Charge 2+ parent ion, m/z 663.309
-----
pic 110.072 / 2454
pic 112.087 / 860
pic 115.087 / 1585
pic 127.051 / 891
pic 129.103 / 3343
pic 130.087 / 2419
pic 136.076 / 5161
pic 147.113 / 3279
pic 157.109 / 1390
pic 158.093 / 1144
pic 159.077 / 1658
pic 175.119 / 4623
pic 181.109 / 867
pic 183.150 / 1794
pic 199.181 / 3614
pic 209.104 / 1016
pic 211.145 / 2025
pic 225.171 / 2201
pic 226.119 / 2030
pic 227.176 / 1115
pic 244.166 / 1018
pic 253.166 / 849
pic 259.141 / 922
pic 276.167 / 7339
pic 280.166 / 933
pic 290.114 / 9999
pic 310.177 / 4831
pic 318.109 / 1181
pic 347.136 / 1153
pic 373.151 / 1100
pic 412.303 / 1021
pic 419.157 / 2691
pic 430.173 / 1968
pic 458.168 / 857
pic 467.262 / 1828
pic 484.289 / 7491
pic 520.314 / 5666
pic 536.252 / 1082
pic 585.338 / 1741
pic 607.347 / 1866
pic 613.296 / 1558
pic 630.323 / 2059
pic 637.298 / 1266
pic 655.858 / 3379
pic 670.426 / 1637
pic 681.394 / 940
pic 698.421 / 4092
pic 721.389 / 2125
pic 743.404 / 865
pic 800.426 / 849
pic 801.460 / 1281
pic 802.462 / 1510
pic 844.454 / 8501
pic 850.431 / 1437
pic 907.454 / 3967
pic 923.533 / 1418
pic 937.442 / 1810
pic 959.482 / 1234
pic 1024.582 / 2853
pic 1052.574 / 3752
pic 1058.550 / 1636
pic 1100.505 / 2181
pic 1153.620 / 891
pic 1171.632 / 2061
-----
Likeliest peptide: N[Ammonia-loss]GYTGENSPLYK
Certainty: 0.70
Neutral mass: 1324.603 Da
Assignments: 147.113 is y(1) | 310.177 is y(2) | 520.314 is y(4) | 607.347 is y(5) | 721.389 is y(6) | 850.431 is y(7) | 907.454 is y(8) | 318.109 is b(3) | 419.157 is b(4) | 129.103 is y(1)-H2O | 130.087 is y(1)-NH3 | 458.168 is b(5)-H2O | 127.051 is a(2) | 290.114 is a(3) | 136.076 is imm(Y)

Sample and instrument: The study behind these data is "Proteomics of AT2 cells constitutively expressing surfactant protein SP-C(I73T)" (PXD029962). The sample was taken from Mus musculus. Sample details: strain: C57BL/6J; material: isolated lung alveolar type 2 cells; genotype: Sftpc I73T knock-in (I73T/CreERT). Peptides were generated by digestion with trypsin. The fragmentation method was HCD, and the measurements were made on Q Exactive HF.